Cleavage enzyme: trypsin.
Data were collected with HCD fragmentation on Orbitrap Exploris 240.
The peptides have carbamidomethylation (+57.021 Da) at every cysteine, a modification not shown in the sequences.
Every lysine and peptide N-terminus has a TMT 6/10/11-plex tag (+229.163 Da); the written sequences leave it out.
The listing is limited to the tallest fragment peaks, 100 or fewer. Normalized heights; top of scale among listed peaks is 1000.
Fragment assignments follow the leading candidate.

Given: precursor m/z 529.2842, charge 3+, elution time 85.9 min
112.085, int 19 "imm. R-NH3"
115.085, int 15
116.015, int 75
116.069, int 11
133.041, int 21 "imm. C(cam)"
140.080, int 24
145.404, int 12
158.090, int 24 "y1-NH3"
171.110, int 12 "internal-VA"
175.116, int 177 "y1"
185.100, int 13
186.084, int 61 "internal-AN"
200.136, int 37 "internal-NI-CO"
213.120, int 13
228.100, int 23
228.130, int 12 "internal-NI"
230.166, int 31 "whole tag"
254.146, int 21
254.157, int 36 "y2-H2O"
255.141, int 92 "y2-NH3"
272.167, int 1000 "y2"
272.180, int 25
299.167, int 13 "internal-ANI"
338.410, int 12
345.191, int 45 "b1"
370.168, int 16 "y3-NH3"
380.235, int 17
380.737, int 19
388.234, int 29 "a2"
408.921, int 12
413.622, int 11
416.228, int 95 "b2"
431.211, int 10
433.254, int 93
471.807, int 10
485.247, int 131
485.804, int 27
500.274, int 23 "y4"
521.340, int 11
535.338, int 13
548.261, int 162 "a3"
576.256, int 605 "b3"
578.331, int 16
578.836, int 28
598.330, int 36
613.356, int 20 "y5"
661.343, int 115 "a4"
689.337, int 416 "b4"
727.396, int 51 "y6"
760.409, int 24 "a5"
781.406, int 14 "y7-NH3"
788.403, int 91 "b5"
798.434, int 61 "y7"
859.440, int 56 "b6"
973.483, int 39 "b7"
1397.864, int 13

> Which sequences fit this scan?
DACLVANILDPR
Estimated probability: 0.99